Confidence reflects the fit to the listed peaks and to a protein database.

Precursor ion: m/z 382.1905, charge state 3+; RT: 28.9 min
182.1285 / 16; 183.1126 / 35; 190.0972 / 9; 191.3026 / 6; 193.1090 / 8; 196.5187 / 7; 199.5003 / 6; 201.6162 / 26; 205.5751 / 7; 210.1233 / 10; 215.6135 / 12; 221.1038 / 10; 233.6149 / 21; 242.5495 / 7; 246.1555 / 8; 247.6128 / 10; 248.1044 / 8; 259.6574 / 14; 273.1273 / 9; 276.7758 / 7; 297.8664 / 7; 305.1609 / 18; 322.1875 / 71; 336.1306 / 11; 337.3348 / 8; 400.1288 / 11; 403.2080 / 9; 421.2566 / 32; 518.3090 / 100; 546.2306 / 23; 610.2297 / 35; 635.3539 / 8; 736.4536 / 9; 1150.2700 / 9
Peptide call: QVM(ox)HDPVFR (fairly high)
Mods: oxidation on M3
Formula: C50H77N15O14S
Precursor mass error: +0.1 ppm
Share of listed intensity explained: 53%
Backbone bonds with an ion: 3 of 8
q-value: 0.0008
Species: Chlorobaculum tepidum
Annotated peaks: 210.1233 [b2-H2O], 247.6128 [b4-H2O 2+], 248.1044 [b4-NH3 2+], 259.6574 [y4 2+], 305.1609 [y2-NH3], 322.1875 [y2], 400.1288 [internal-M(ox)HD], 421.2566 [y3], 518.3090 [y4], 610.2297 [b5-NH3]

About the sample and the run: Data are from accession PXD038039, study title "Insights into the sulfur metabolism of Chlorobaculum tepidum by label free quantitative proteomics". The sample under study is from Chlorobaculum tepidum TLS. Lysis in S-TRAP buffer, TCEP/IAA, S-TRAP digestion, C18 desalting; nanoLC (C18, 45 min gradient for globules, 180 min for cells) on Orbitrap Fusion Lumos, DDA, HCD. Recorded for this sample: material: extracellular sulfur globules; time: 40 hours post incubation. Protein digestion was performed with trypsin. Which fragmentation method? HCD.